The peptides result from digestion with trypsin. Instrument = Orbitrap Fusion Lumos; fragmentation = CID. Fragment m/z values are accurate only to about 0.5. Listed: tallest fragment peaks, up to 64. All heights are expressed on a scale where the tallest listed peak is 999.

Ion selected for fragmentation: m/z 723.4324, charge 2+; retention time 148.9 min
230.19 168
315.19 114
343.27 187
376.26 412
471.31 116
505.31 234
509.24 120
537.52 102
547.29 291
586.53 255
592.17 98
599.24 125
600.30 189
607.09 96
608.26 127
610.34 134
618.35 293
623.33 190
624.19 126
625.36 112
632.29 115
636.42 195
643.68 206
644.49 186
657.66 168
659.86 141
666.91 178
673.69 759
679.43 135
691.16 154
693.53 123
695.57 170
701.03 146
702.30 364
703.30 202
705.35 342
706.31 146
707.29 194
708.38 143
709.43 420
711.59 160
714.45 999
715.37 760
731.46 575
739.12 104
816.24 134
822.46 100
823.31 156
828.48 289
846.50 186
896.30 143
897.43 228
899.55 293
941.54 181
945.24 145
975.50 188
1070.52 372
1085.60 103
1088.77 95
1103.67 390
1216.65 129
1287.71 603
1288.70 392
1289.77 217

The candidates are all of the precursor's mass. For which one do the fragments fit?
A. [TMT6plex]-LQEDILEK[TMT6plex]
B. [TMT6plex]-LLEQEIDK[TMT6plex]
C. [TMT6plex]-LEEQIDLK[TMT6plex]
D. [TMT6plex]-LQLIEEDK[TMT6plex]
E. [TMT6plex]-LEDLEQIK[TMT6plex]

A = [TMT6plex]-LQEDILEK[TMT6plex]. Ion matches (b and y): 14 for A, 4 for B, 4 for C, 6 for D and 4 for E.

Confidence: confident
Peak identities:
- 376.26: y1 +K[TMT6plex]
- 505.31: y2 +E
- 618.35: y3 +L
- 731.46: y4 +I
- 846.50: y5 +D
- 975.50: y6 +E
- 1103.67: y7 +Q
- 343.27: b1 +[TMT6plex]-L
- 471.31: b2 +Q
- 600.30: b3 +E
- 828.48: b5 +DI
- 941.54: b6 +L
- 1070.52: b7 +E
- 1085.60: y7-H2O
- 315.19: a1
- 714.45: prec-H2O++